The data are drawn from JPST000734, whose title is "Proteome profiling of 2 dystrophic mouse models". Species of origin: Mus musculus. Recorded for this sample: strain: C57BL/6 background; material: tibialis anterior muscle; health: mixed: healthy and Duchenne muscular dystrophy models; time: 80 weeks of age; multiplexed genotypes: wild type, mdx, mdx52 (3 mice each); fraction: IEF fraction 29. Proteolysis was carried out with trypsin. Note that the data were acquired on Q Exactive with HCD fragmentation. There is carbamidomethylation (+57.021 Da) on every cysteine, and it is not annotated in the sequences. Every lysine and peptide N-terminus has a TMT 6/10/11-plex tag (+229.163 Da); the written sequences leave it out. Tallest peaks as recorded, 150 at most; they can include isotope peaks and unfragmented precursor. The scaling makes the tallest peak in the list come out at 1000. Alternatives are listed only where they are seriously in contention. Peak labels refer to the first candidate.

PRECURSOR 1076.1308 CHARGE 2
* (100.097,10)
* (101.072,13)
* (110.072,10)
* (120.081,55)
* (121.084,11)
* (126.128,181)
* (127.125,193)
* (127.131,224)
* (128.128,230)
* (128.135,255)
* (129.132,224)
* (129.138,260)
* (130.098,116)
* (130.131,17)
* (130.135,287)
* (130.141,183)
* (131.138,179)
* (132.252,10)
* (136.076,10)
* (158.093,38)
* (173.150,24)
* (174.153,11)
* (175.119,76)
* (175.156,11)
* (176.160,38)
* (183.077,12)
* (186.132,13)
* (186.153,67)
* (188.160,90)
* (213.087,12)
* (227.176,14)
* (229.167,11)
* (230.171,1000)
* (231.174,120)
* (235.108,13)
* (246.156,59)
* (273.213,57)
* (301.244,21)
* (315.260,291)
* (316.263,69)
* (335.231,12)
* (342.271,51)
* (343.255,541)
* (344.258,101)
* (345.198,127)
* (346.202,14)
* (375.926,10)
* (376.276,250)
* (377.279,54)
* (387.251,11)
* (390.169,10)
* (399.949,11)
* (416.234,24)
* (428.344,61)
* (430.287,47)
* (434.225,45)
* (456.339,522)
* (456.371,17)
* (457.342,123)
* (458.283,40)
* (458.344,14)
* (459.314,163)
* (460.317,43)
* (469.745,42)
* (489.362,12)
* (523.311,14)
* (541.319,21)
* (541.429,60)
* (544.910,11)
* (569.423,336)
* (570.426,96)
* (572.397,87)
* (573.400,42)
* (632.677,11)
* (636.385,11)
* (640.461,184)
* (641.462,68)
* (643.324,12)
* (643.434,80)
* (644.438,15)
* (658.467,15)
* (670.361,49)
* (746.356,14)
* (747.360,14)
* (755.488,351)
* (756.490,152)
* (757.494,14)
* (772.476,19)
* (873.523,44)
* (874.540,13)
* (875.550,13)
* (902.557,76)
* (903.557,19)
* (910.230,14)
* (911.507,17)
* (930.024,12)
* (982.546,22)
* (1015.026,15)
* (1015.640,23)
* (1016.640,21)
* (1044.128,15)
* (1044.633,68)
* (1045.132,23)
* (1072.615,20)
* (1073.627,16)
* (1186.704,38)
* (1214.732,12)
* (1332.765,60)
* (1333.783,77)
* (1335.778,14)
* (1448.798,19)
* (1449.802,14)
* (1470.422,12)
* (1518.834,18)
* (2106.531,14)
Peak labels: 376.28 = y1, 523.31 = y2, 343.26 = b1, 456.34 = b2, 569.42 = b3, 640.46 = b4, 755.49 = b5, 902.56 = b6, 1015.64 = b7, 1214.73 = b9, 459.31 = y2-CH4SO, 572.40 = y3-CH4SO, 643.43 = y4-CH4SO, 772.48 = y5-CH4SO, 873.52 = y6-CH4SO, 1072.62 = y8-CH4SO, 1332.77 = y10-CH4SO, 1518.83 = y12-CH4SO, 315.26 = a1, 428.34 = a2, 541.43 = a3, 1044.13 = parent-CH4SO++, 227.18 = internal-LL, 101.07 = imm(Q), 120.08 = imm(F), 230.17 = tag ion, 126.13 = tag reporter, 127.13 = tag reporter, 127.13 = tag reporter, 128.13 = tag reporter, 128.14 = tag reporter, 129.13 = tag reporter, 129.14 = tag reporter, 130.13 = tag reporter, 130.14 = tag reporter, 130.14 = tag reporter, 131.14 = tag reporter, 121.08 = imm(F) 13C, 231.17 = tag ion 13C, 316.26 = a1 13C, 344.26 = b1 13C, 377.28 = y1 13C, 457.34 = b2 13C, 458.34 = b2 13C2, 460.32 = y2-CH4SO 13C, 570.43 = b3 13C, 573.40 = y3-CH4SO 13C, 641.46 = b4 13C, 644.44 = y4-CH4SO 13C, 756.49 = b5 13C, 757.49 = b5 13C2, 903.56 = b6 13C, 1016.64 = b7 13C, 1073.63 = y8-CH4SO 13C
Ranking:
  ILLAN[+0.9840]FLAQTEALM[+15.9949]K	99%
Formula: C93[13C]8H169N19[15N]2O27S; Explained intensity: 81%; Cleavages seen: 10 of 14; Precursor neutral mass: 2150.247 Da; Residues whose order the peaks leave open: A8-Q9, T10-L13